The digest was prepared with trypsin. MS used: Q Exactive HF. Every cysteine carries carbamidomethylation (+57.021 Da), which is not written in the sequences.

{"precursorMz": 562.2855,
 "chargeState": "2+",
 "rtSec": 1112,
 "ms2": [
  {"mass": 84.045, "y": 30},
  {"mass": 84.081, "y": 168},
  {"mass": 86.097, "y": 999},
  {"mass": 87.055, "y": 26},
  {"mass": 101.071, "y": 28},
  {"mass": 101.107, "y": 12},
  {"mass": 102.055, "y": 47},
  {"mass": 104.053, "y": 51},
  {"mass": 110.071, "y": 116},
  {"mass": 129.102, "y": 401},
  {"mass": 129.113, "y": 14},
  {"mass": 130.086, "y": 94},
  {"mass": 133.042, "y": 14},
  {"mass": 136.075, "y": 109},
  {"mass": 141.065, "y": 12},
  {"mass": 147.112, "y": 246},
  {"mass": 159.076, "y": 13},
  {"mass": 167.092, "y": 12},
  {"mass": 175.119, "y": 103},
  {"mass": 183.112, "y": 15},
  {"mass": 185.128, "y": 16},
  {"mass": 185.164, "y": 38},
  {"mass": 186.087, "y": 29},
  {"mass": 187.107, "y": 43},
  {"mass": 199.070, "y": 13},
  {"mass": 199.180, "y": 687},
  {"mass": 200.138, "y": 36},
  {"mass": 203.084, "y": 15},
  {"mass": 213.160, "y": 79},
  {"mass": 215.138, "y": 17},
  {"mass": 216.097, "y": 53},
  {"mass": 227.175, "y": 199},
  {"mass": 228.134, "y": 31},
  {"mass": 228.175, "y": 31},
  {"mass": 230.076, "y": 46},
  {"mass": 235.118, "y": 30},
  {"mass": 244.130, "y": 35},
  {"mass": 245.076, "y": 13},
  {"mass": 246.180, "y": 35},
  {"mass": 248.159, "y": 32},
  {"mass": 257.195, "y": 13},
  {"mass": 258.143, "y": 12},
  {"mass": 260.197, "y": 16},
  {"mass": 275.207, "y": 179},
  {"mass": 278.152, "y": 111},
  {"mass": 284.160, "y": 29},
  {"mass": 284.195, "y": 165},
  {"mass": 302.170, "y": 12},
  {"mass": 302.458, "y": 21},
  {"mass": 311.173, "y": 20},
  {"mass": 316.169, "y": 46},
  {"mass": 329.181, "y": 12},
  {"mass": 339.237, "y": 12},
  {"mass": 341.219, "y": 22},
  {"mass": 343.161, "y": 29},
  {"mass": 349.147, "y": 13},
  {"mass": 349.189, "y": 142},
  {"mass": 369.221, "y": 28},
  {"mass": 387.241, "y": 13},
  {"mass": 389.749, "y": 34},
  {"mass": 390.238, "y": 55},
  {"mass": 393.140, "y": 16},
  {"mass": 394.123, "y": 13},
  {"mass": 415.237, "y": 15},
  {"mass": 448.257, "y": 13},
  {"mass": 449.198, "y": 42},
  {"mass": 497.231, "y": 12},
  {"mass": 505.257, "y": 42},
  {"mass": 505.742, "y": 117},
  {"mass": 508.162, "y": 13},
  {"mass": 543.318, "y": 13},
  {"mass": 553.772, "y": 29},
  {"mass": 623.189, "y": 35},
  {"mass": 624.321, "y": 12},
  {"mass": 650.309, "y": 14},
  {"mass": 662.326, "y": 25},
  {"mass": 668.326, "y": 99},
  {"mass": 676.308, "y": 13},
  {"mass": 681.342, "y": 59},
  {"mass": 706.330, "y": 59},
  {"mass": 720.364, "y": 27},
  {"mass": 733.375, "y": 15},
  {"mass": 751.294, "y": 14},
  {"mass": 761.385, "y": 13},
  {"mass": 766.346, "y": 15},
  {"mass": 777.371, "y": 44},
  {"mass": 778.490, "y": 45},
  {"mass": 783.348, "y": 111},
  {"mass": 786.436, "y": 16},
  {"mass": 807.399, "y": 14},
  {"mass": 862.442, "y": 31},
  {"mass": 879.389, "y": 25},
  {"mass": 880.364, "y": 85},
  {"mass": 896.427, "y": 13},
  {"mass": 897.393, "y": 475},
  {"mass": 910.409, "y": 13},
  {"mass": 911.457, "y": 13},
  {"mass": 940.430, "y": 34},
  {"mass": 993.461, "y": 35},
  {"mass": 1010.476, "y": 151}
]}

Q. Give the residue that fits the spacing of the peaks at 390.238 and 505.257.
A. They sit 115.019 apart, and that matches aspartate (D) (residue mass 115.027).

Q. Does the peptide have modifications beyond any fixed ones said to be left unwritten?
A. Modifications to report: none.

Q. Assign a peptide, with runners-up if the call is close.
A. ILNDYDDKK - 99%

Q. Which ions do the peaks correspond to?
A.
- 84.081: immonium K-NH3
- 86.097: immonium L/I
- 87.055: immonium N
- 101.107: immonium K
- 129.102: y1-H2O
- 130.086: y1-NH3
- 136.075: immonium Y
- 147.112: y1
- 199.180: a2
- 200.138: internal LN-CO
- 227.175: b2
- 228.134: internal LN
- 230.076: internal ND
- 244.130: y4-H2O^2+
- 257.195: y2-H2O
- 275.207: y2
- 341.219: b3
- 343.161: internal LND
- 390.238: y3
- 393.140: internal NDY
- 394.123: internal DYD
- 449.198: y7^2+
- 497.231: y8-NH3^2+
- 505.257: y4
- 505.742: y8^2+
- 553.772: p-NH3^2+
- 650.309: y5-H2O
- 668.326: y5
- 783.348: y6
- 879.389: y7-H2O
- 880.364: y7-NH3
- 897.393: y7
- 993.461: y8-NH3
- 1010.476: y8

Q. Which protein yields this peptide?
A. non-specific serine/threonine protein kinase (A0A7M7QLY2), residues 1187 to 1195 (other genes whose proteins hold it: 7).

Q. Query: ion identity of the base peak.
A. m/z: 86.097 | Ion: immonium L/I | Description: the immonium ion of leucine or isoleucine

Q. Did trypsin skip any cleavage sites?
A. 1, after K8.

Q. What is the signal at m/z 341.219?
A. m/z 341.219 is due to b3, that is, the first 3 residues (ILN), charge 1+.